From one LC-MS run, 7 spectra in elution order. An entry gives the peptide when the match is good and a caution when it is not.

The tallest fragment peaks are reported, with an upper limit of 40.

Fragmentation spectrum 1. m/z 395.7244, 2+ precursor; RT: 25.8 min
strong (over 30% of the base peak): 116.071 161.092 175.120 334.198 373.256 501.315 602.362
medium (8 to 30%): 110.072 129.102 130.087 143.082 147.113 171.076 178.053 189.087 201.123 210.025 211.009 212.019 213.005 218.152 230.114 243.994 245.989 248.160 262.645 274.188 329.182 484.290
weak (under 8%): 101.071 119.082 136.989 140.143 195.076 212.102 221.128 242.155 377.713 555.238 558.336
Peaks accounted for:
175.120  y1+
274.188  y2+
373.256  y3+
501.315  y4+
602.362  y5+
189.087  b2+
484.290  y4-NH3+
171.076  b2-H2O+
161.092  a2+
212.102  internal-TQ-H2O
230.114  internal-TQ
329.182  internal-TQV
101.071  Q immonium
Possible identities:
#1 STTQVVR [90%]
Modified residues: none; Share of listed intensity explained: 51%; Precursor neutral mass: 789.434 Da; Residues whose order the peaks leave open: S1-T2

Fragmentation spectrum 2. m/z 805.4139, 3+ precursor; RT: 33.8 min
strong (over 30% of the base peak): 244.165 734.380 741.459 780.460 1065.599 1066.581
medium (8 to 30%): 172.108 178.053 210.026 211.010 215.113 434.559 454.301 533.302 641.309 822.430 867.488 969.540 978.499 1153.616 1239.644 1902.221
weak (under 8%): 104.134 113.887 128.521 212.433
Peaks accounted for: nothing assigned
Possible identities: no reliable match
Precursor neutral mass: 2413.220 Da

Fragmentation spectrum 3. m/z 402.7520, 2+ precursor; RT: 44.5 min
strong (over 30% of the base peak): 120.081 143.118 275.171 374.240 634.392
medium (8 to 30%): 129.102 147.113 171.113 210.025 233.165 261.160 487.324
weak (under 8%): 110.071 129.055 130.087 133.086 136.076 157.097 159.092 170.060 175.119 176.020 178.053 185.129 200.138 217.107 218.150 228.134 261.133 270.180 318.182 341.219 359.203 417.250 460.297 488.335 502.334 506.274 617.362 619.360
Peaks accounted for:
147.113  y1+
218.150  y2+
275.171  y3+
374.240  y4+
487.324  y5+
634.392  y6+
171.113  b2+
318.182  b3+
129.102  y1-H2O+
130.087  y1-NH3+
200.138  y2-H2O+
617.362  y6-NH3+
143.118  a2+
157.097  internal-VG
228.134  internal-VGA
233.165  internal-IF-CO
261.160  internal-IF
270.180  internal-IVG
341.219  internal-IVGA
417.250  internal-FIVG
120.081  F immonium
Possible identities:
#1 GIFIVGAK [95%]
Modified residues: none; Share of listed intensity explained: 85%; Precursor neutral mass: 803.489 Da; Residues whose order the peaks leave open: G1-I2

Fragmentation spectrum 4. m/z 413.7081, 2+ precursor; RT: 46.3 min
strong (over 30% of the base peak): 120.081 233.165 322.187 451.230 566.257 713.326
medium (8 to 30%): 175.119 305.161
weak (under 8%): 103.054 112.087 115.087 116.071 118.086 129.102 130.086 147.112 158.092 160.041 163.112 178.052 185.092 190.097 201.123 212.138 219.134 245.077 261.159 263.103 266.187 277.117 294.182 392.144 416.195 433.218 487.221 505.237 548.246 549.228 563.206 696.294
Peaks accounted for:
147.112  y1+
294.182  y2+
713.326  y6+
201.123  b2+
129.102  y1-H2O+
130.086  y1-NH3+
696.294  y6-NH3+
120.081  F immonium
Possible identities:
#1 LSC[Carbamidomethyl]TAFK [40%]
Precursor neutral mass: 825.402 Da

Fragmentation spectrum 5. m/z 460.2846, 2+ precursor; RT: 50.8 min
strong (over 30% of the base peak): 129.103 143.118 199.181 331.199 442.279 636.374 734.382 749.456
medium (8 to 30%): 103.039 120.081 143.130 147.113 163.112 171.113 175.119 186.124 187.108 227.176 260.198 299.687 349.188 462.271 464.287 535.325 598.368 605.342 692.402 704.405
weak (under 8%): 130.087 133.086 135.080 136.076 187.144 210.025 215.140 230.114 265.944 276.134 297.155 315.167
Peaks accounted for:
147.113  y1+
260.198  y2+
464.287  y4+
535.325  y5+
636.374  y6+
749.456  y7+
171.113  b2+
129.103  y1-H2O+
130.087  y1-NH3+
143.118  a2+
230.114  internal-TAG
276.134  internal-AGF
120.081  F immonium
Possible identities:
#1 GILTAGFLK [98%]
Modified residues: none; Share of listed intensity explained: 48%; Precursor neutral mass: 918.555 Da; Residues whose order the peaks leave open: G1-I2, G6-F7

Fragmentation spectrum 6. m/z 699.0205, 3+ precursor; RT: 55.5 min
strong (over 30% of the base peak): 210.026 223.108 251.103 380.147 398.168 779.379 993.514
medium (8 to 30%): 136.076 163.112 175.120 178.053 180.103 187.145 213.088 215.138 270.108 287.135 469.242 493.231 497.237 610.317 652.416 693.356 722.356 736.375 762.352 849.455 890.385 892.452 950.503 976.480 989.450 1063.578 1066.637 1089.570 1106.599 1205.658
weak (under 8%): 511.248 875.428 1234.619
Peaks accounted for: nothing assigned
Possible identities: no confident match
Precursor neutral mass: 2094.040 Da

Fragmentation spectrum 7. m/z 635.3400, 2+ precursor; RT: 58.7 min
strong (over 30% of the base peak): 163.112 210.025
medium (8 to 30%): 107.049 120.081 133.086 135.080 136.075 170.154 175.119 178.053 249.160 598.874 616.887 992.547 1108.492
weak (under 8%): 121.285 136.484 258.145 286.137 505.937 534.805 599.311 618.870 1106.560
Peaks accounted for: nothing assigned
Possible identities: none found
Precursor neutral mass: 1268.665 Da

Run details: Proteins were subjected to digestion with trypsin. Instrument and fragmentation method: Q Exactive, HCD.